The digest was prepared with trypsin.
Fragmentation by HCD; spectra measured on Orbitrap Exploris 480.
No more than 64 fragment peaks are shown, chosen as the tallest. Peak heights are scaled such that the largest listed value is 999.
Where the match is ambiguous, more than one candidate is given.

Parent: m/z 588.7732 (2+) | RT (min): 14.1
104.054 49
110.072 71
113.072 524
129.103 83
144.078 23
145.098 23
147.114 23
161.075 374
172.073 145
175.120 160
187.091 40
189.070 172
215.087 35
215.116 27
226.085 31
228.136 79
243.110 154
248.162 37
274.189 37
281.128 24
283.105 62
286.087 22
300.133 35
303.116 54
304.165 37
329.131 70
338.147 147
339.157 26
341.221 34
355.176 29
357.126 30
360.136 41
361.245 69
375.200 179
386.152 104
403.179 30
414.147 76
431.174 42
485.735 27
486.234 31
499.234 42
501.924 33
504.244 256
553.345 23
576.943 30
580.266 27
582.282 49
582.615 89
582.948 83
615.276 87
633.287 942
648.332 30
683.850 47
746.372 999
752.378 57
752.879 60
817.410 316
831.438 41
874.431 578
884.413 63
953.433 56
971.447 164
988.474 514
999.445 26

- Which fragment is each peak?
  175.120 → y1 +R
304.165 → y2 +E
375.200 → y3 +A
504.244 → y4 +E
633.287 → y5 +E
746.372 → y6 +I
817.410 → y7 +A
874.431 → y8 +G
988.474 → y9 +N
189.070 → b2 +GM
303.116 → b3 +N
360.136 → b4 +G
431.174 → b5 +A
486.234 → y4-H2O
615.276 → y5-H2O
971.447 → y9-NH3
485.735 → y9-H2O 2+
286.087 → b3-NH3
414.147 → b5-NH3
161.075 → a2
403.179 → a5
144.078 → internal-NG-CO
172.073 → internal-NG
243.110 → internal-NGA
104.054 → imm M

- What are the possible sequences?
  GMNGAIEEAER
P(correct): 99%

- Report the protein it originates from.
  Cysteine synthase (DEACI_2343, A0A8S0XBV4), residues 124 to 134.

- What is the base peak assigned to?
  m/z: 746.372 | Ion: y6 | Description: the last 6 residues (IEEAER), charge 1+